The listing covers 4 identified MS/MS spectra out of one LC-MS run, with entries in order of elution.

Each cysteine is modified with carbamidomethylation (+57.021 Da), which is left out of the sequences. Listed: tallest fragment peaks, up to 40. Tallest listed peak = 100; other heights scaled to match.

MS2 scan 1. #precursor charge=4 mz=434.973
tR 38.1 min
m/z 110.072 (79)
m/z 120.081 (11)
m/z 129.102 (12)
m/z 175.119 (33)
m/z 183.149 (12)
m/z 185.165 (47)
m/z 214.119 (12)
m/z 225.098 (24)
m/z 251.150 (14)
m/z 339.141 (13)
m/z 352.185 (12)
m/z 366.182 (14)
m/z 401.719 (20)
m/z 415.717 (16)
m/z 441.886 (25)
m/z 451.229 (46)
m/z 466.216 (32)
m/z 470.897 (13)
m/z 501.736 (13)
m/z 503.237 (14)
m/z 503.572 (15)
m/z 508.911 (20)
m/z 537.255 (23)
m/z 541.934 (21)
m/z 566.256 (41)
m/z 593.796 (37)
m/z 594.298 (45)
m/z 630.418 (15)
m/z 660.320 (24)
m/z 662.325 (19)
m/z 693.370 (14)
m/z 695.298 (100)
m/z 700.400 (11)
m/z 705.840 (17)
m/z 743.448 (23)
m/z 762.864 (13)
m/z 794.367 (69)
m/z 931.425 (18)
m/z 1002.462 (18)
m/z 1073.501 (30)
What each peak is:
y1 175.12
y3 451.23
y4 566.26
y5 695.30
y6 794.37
y7 931.43
y7(2+) 466.22
y8 1002.46
y8(2+) 501.74
y9 1073.50
y9(2+) 537.26
y10(2+) 593.80
y11(2+) 662.33
y11(3+) 441.89
y12(2+) 705.84
y12(3+) 470.90
y13(2+) 762.86
y13(3+) 508.91
y14(3+) 541.93
a2 185.17
int. VN 214.12
int. SH 225.10
int. HL 251.15
int. NSH 339.14
imm H 110.07
imm F 120.08
y10(2+) M+1 594.30
Assignment: IVNSHLAAHVEDFER
Estimated confidence: 0.99
Lower-ranked matches: nothing close
Modified residues: none
Neutral mass: 1735.863 Da

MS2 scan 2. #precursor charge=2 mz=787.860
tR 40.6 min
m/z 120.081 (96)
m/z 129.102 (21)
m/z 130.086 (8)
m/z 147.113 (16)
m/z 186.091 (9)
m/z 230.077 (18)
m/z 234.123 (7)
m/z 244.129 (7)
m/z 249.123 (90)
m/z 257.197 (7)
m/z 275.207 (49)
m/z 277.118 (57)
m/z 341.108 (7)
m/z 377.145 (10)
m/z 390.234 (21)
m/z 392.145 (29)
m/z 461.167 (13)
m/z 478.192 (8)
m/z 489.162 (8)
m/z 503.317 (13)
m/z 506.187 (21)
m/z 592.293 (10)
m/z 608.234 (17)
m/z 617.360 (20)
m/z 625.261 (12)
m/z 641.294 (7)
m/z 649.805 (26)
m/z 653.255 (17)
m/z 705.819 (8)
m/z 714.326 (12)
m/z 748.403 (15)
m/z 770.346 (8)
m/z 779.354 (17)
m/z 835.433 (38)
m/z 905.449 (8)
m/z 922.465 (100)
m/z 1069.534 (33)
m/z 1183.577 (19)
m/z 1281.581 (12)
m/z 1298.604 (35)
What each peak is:
y1 147.11
y2 275.21
y3 390.23
y4 503.32
y5 617.36
y6 748.40
y7 835.43
y8 922.47
y9 1069.53
y10 1183.58
y10(2+) 592.29
y11 1298.60
y11(2+) 649.81
y12(2+) 714.33
b2 277.12
b3 392.15
b4 506.19
b5 653.26
y1-H2O 129.10
y1-NH3 130.09
y2-H2O 257.20
y11-NH3 1281.58
y11-NH3(2+) 641.29
y12-NH3(2+) 705.82
b4-NH3 489.16
a2 249.12
a4 478.19
a5 625.26
prec-NH3(2+) 779.35
int. DN 230.08
int. DK 244.13
int. DNF 377.15
imm F 120.08
Assignment: FEDNFSSMNLDKK
Estimated confidence: 0.99
Lower-ranked matches: nothing close
Modified residues: none
Neutral mass: 1573.705 Da

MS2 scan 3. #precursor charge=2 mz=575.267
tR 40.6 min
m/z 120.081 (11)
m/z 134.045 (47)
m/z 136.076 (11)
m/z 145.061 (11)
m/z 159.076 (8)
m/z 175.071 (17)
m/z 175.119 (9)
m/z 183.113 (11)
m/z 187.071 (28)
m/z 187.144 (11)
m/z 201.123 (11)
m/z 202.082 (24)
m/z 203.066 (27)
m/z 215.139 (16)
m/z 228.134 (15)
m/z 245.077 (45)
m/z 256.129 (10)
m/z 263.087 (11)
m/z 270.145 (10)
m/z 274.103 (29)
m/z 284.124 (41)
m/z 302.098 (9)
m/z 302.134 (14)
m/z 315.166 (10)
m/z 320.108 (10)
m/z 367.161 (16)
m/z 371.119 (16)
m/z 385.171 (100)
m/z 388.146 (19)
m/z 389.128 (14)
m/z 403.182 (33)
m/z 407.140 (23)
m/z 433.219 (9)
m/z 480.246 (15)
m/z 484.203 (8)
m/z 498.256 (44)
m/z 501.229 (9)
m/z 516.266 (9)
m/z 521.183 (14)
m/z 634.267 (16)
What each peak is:
y1 134.05
y2 263.09
y3 320.11
y4 407.14
y5 521.18
y6 634.27
b2 203.07
b3 302.13
b4 403.18
b5 516.27
y2-H2O 245.08
y3-H2O 302.10
y4-H2O 389.13
b3-H2O 284.12
b4-H2O 385.17
b5-H2O 498.26
a2 175.07
int. SG 145.06
int. GE-CO 159.08
int. VT-H2O 183.11
int. GE 187.07
int. TI-CO 187.14
int. VT 201.12
int. NS 202.08
int. TI 215.14
int. LN 228.13
int. SGE 274.10
int. LNS 315.17
int. NSGE 388.15
Assignment: DSVTILNSGED
Estimated confidence: 0.99
Lower-ranked matches: nothing close
Modified residues: none
Neutral mass: 1148.519 Da

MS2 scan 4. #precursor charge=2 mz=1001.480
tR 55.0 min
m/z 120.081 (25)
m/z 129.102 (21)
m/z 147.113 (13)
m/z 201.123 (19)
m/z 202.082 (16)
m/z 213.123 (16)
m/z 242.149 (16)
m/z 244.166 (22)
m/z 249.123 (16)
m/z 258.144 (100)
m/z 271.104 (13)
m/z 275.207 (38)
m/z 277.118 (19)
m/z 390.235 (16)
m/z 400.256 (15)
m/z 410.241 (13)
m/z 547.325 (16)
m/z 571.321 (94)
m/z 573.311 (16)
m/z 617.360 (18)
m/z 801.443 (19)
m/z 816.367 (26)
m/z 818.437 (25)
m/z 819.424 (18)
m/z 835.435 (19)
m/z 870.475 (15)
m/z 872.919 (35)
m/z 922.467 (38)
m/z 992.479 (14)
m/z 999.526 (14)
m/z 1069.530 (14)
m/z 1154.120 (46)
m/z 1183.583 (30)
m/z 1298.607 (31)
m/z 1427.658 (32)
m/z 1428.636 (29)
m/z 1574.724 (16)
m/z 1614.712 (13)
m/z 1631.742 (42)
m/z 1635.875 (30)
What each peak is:
y1 147.11
y2 275.21
y3 390.24
y5 617.36
y7 835.44
y8 922.47
y9 1069.53
y10 1183.58
y11 1298.61
y12 1427.66
y13 1574.72
y14 1631.74
y14(2+) 816.37
y15(2+) 872.92
b3 258.14
y1-H2O 129.10
y14-NH3 1614.71
b5-H2O 410.24
prec-H2O(2+) 992.48
int. FE-CO 249.12
int. FE 277.12
imm F 120.08
Assignment: SGLLGFEDNFSSMNLDKK
Estimated confidence: 0.99
Lower-ranked matches: nothing close
Modified residues: none
Neutral mass: 2000.945 Da

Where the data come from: Sample origin: Homo sapiens. Fragmentation: HCD.